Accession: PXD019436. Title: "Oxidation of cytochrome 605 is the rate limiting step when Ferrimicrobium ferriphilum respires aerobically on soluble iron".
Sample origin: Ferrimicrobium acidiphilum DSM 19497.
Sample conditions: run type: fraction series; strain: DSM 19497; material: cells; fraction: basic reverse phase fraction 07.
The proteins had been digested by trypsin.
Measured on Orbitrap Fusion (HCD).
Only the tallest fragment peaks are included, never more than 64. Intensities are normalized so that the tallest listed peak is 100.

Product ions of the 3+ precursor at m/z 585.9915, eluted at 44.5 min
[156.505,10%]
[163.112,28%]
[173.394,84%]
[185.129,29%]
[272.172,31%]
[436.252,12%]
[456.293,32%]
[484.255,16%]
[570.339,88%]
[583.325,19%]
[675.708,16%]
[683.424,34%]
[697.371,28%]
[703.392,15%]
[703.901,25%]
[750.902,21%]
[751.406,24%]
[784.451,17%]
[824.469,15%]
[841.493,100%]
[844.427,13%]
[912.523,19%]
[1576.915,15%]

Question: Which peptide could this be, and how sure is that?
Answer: IAAPMVNFASALNALPR
P(correct): 99%

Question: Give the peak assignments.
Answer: y8+ at 841.493 | y5+ at 570.339 | y6+ at 683.424 | y4+ at 456.293 | y2+ at 272.172 | b2+ at 185.129 | b7+ at 697.371 | y14++ iso1 at 751.406 | y14++ at 750.902 | y9+ at 912.523 | b6+ at 583.325 | b5+ at 484.255 | y8-NH3+ at 824.469 | b8+ at 844.427

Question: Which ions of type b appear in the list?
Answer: b2, b5, b6, b7 and b8.

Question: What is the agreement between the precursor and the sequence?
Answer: That is an error of +1.4 ppm, since the calculated m/z is 585.9907.

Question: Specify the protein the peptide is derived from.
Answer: Large ribosomal subunit protein uL10 (rplJ, A0A0D8FWM3), residues 144 to 160.

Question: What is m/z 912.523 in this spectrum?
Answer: Identity of m/z 912.523: y9+ - the last 9 residues (ASALNALPR), charge 1+.